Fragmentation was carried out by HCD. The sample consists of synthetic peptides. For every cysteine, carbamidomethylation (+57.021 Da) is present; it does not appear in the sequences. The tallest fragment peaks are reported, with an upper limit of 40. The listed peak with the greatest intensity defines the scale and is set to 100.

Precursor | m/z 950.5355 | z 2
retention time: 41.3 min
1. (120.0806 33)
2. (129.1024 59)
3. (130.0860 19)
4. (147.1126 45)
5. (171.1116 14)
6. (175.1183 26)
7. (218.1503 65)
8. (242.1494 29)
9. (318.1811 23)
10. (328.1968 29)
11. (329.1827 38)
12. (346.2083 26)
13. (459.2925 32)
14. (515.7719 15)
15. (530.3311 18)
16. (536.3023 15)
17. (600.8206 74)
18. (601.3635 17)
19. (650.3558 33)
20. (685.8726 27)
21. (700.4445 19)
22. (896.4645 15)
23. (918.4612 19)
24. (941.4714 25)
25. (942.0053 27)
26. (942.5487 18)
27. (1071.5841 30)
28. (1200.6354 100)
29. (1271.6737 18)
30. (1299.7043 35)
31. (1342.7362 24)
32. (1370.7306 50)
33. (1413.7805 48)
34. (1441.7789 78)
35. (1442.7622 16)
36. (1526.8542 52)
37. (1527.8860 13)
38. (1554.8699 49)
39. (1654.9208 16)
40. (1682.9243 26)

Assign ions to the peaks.
y1 +K (147.1126) | y2 +A (218.1503) | y3 +Q (346.2083) | y4 +L (459.2925) | y5 +A (530.3311) | y6 +A (601.3635) | b2 +GI (171.1116) | b3 +F (318.1811) | b6 +LLR (700.4445) | b8 +NQ (942.5487) | b9 +E (1071.5841) | b9++ (536.3023) | b10 +E (1200.6354) | b10++ (600.8206) | b11 +V (1299.7043) | b11++ (650.3558) | b12 +A (1370.7306) | b12++ (685.8726) | b13 +A (1441.7789) | b14 +L (1554.8699) | b15 +Q (1682.9243) | y1-H2O (129.1024) | y1-NH3 (130.0860) | y3-H2O (328.1968) | y3-NH3 (329.1827) | a13 (1413.7805) | a15 (1654.9208) | int. LQ (242.1494) | immonium F (120.0806)

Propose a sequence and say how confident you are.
{"GIFLLRNQEEVAALQAK": 0.99}